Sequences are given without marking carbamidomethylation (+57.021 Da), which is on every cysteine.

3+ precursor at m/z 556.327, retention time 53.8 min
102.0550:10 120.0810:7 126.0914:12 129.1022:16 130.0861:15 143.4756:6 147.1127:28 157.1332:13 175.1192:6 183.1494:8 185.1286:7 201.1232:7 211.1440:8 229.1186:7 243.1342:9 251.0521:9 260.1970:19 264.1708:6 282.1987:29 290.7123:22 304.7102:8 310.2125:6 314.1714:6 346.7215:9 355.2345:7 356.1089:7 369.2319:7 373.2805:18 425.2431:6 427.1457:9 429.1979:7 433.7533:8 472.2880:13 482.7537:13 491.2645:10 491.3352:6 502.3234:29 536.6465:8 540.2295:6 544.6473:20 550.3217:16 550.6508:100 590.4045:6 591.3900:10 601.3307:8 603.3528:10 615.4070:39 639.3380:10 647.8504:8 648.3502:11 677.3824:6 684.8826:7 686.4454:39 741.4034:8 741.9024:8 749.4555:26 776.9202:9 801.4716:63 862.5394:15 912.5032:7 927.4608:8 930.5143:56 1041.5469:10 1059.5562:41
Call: [+42.0106]-KKPLVEEDALEILK, fair, 65%; alternatively K[+42.0106]KPLVEEDALEILK, speculative, 10%; alternatively KK[+42.0106]PLVEEDALEILK, speculative, 10%
Organism: Caenorhabditis elegans
Measured neutral mass: 1665.959 Da
Assignments, assuming the first: 550.6508 (p-17^3), 801.4716 (y7), 930.5143 (y8), 1059.5562 (y9), 686.4454 (y6), 615.4070 (y5), 502.3234 (y4), 147.1127 (y1), 260.1970 (y2), 373.2805 (y3), 550.3217 (p-18^3), 129.1022 (y1-18), 130.0861 (y1-17), 482.7537 (b8-17^2), 157.1332 (internal AL-28), 648.3502 (b11^2 M+1), 591.3900 (b5-17), 1041.5469 (y9-18), 491.2645 (b8^2), 639.3380 (b11-17^2), 102.0550 (Imm-E), 243.1342 (internal LE), 433.7533 (b7^2), 211.1440 (internal PL), 183.1494 (internal PL-28), 304.7102 (b5^2), 647.8504 (b11^2), 429.1979 (internal EDAL), 201.1232 (internal VE-28), 369.2319 (b6^2), 684.8826 (y12^2), 229.1186 (internal VE), 912.5032 (y8-18), 185.1286 (internal AL), 491.3352 (b4-18), 310.2125 (internal PLV), 590.4045 (b5-18), 314.1714 (internal ALE), 425.2431 (b7-17^2)

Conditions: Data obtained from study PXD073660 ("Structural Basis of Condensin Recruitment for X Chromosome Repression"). The sample under study is from Caenorhabditis elegans. Conditions of this sample: treatment: BS3 cross-linking; dose: 0.5 mM BS3; extract: in-gel trypsin digest of cross-linked bands. Protease for the digest: trypsin. Note that the instrument was Orbitrap Ascend.